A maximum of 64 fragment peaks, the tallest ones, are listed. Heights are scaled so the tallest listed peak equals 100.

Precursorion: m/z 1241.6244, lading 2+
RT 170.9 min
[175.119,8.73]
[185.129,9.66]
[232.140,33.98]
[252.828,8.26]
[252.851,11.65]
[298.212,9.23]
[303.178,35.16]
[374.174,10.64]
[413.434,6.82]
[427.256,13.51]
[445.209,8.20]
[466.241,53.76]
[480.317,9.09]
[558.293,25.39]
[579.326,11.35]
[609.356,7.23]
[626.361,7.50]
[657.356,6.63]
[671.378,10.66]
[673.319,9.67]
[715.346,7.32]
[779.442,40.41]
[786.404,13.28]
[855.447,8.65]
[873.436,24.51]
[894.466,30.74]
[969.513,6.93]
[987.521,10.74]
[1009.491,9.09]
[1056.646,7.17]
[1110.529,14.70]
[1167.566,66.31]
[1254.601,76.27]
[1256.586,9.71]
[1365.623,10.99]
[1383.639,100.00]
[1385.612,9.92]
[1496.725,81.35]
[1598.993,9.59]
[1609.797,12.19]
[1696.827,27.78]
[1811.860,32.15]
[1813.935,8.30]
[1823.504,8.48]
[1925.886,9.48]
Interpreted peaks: y1 +R = 175.12, y2 +G = 232.14, y3 +A = 303.18, y4 +Y = 466.24, y5 +L = 579.33, y7 +SL = 779.44, y8 +D = 894.47, y9 +D = 1009.49, y10 +T = 1110.53, y11 +G = 1167.57, y12 +S = 1254.60, y13 +E = 1383.64, y14 +I = 1496.73, y15 +L = 1609.80, y16 +S = 1696.83, y17 +D = 1811.86, b2 +AL = 185.13, b3 +L = 298.21, b4 +E = 427.26, b5 +M = 558.29, b6 +L = 671.38, b7 +D = 786.40, b8 +S = 873.44, y13-H2O = 1365.62, internal LEM = 374.17
Proposed sequence: ALLEMLDSLIESGTDDSLLYAGR
Posterior probability: 0.99
Next best: none in contention
Mods: none; Elemental formula: C107H176N26O39S; Mass error: +1.4 ppm; Share of listed intensity explained: 82%; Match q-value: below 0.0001; Taxon: Nematostella vectensis; Neutral mass: 2481.234 Da

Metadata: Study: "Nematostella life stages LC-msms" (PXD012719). The sample analysed here came from Nematostella vectensis. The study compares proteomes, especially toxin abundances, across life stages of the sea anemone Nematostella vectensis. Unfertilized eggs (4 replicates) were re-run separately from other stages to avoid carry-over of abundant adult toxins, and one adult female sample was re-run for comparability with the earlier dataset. Proteins were subjected to digestion with trypsin. The spectra come from Q Exactive, and fragmentation was by HCD.